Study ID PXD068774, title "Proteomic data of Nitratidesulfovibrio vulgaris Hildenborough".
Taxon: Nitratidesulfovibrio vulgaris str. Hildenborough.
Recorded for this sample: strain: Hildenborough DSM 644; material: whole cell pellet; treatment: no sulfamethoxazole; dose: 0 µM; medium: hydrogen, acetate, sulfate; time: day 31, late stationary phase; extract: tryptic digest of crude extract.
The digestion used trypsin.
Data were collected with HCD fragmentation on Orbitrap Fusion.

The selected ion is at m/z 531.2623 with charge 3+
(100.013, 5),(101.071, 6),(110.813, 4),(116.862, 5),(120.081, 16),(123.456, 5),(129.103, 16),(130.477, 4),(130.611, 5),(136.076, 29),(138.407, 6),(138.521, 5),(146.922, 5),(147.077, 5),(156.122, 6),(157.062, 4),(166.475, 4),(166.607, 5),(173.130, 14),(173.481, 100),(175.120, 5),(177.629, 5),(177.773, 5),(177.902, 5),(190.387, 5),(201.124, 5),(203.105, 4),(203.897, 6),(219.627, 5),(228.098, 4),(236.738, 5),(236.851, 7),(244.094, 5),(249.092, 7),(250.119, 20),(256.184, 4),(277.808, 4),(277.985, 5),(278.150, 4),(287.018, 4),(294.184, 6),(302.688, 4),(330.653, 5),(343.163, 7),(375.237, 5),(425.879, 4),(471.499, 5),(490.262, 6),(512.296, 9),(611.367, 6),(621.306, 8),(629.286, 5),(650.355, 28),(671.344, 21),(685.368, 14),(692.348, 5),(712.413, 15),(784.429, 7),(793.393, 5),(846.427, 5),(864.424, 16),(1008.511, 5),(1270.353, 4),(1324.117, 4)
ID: (cam)-ADVSAQVATAMDSLR
Confidence in the match: 35%
Other candidates: something else [65%]
Peak identities: 101.071 = a1 | 175.120 = y1 | 244.094 = b2 | 343.163 = b3 | 375.237 = y3 | 490.262 = y4 | 621.306 = y5 | 629.286 = b6 | 692.348 = y6 | 793.393 = y7 | 846.427 = y8-H2O | 864.424 = y8